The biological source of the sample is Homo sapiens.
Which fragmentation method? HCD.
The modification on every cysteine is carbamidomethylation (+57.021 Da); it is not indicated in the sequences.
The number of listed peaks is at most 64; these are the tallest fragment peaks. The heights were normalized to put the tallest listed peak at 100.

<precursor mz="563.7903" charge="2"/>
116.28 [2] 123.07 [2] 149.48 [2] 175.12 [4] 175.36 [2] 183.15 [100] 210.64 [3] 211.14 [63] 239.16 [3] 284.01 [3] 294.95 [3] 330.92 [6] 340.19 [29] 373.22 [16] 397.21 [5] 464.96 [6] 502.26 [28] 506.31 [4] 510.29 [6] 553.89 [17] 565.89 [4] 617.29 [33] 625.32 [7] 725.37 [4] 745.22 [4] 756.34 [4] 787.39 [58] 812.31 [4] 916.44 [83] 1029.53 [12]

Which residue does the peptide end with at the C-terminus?
R, that is, arginine.

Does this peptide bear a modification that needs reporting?
None to report.

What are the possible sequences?
PLEGLDEPTR
Certainty: secure

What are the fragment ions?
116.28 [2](n/a) 123.07 [2](n/a) 149.48 [2](n/a) 175.12 [4](y1) 175.36 [2](n/a) 183.15 [100](a2) 210.64 [3](n/a) 211.14 [63](b2) 239.16 [3](n/a) 284.01 [3](n/a) 294.95 [3](n/a) 330.92 [6](n/a) 340.19 [29](b3) 373.22 [16](y3) 397.21 [5](b4) 464.96 [6](n/a) 502.26 [28](y4) 506.31 [4](n/a) 510.29 [6](b5) 553.89 [17](n/a) 565.89 [4](n/a) 617.29 [33](y5) 625.32 [7](b6) 725.37 [4](n/a) 745.22 [4](n/a) 756.34 [4](n/a) 787.39 [58](y7) 812.31 [4](n/a) 916.44 [83](y8) 1029.53 [12](y9)

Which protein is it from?
Zinc finger ZZ-type and EF-hand domain-containing protein 1 (ZZEF1, O43149), residues 2455 to 2464.

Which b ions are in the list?
b2, b3, b4, b5 and b6.

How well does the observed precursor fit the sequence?
By calculation the m/z is 563.7906, which means an error of -0.5 ppm.